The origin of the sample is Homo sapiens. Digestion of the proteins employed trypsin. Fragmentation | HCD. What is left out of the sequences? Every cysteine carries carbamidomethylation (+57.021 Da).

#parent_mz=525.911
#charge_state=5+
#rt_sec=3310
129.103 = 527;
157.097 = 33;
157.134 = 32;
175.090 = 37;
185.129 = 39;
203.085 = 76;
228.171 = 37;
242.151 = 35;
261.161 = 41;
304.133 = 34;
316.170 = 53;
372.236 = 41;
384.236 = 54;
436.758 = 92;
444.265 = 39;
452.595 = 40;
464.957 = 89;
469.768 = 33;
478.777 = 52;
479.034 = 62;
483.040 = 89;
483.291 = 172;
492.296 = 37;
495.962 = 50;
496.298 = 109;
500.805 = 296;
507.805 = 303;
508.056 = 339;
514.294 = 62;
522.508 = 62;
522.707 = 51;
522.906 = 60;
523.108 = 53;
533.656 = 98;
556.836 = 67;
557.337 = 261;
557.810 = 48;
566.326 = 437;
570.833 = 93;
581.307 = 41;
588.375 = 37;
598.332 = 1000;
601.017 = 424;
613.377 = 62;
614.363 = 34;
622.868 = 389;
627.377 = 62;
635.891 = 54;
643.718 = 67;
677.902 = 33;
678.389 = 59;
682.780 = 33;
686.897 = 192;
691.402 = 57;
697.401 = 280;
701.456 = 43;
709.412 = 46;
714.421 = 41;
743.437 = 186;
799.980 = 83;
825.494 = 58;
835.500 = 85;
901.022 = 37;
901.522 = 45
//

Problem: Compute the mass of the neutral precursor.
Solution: By the relation M = (m/z − 1.00728) × 5, M is 2624.519 Da.

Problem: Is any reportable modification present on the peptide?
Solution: No reportable modification.

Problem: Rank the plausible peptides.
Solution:
* RVQVDVKMAILQIMKELNKRGR | 0.99

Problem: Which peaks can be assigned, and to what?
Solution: 372.236 -> y6(2+); 436.758 -> y7(2+); 500.805 -> y8(2+); 566.326 -> y9(2+); 622.868 -> y10(2+); 686.897 -> y11(2+); 743.437 -> y12(2+); 495.962 -> y12(3+); 799.980 -> y13(2+); 533.656 -> y13(3+); 835.500 -> y14(2+); 557.337 -> y14(3+); 901.022 -> y15(2+); 601.017 -> y15(3+); 643.718 -> y16(3+); 384.236 -> b3; 598.332 -> b5; 697.401 -> b6; 825.494 -> b7; 478.777 -> b8(2+); 514.294 -> b9(2+); 570.833 -> b10(2+); 627.377 -> b11(2+); 691.402 -> b12(2+); 492.296 -> y8-17(2+); 557.810 -> y9-17(2+); 678.389 -> y11-17(2+); 581.307 -> b5-17; 469.768 -> b8-18(2+); 522.508 -> parent-17(5+); 157.134 -> AI-28 internal; 175.090 -> MA-28 internal; 185.129 -> AI internal; 203.085 -> MA internal; 228.171 -> VK internal; 242.151 -> LQ internal; 316.170 -> MAI internal; 444.265 -> KMAI internal; 522.707 -> parent-17(5+) isotope; 522.906 -> parent-17(5+) 2nd isotope; 523.108 -> parent-17(5+) 3rd isotope; 901.522 -> y15(2+) isotope

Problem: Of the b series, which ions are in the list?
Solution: b3, b5, b6, b7, b8, b9, b10, b11 and b12.

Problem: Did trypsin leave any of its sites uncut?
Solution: No cut occurred after R1, K7, K15, K19 and R20, so the count is 5.

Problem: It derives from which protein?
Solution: Transcription intermediary factor 1-beta (TRIM28, Q13263), residues 290 to 311.